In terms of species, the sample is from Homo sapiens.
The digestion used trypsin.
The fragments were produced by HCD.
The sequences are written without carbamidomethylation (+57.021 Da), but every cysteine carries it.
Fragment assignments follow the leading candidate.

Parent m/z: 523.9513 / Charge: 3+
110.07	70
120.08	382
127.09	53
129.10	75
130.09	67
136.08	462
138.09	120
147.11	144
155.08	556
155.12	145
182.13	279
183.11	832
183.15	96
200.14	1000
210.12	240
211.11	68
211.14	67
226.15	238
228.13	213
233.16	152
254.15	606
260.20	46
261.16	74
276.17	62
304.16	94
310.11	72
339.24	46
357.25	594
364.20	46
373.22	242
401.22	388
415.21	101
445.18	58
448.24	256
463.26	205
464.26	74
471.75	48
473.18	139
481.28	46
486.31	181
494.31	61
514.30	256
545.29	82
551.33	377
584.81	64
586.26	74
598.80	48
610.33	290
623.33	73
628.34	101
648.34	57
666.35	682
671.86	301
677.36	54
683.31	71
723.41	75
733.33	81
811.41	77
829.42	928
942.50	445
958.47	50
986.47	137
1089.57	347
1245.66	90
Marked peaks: imm H at 110.07; imm F at 120.08; int PG-CO at 127.09; y1-H2O at 129.10; y1-NH3 at 130.09; imm Y at 136.08; y1 at 147.11; int PG at 155.08; int PI-CO at 183.15; a2 at 200.14; b2-H2O at 210.12; b2-NH3 at 211.11; int PI at 211.14; b2 at 228.13; int FL-CO at 233.16; int VPG at 254.15; y2 at 260.20; int FL at 261.16; y5^2+ at 276.17; int GVF at 304.16; int N[+0.9840]GH at 310.11; y3-H2O at 339.24; y3 at 357.25; b4-H2O at 364.20; int PGVF at 401.22; y7^2+ at 415.21; y12^3+ at 448.24; b5-H2O at 463.26; y8^2+ at 471.75; int YN[+0.9840]GH at 473.18; b5 at 481.28; y4 at 494.31; int PGVFL at 514.30; y9^2+ at 545.29; y5 at 551.33; b6-H2O at 610.33; y11^2+ at 623.33; b6 at 628.34; y6 at 666.35; y12^2+ at 671.86; int PGVFLY at 677.36; b7-H2O at 723.41; y7 at 829.42; y8 at 942.50; y9 at 1089.57; y11 at 1245.66
Match: QVPGVFLYN[+0.9840]GHPIK [confident]
Mods: deamidation on N9 | Calculated monoisotopic mass: 1568.8351 Da | Precursor mass error: -1.9 ppm | Explained intensity: 79% | Bonds covered: 11 of 13 | Source protein: CST complex subunit STN1 (STN1, Q9H668) | Position in protein: 42-55 | Organism: Homo sapiens | Precursor neutral mass: 1568.832 Da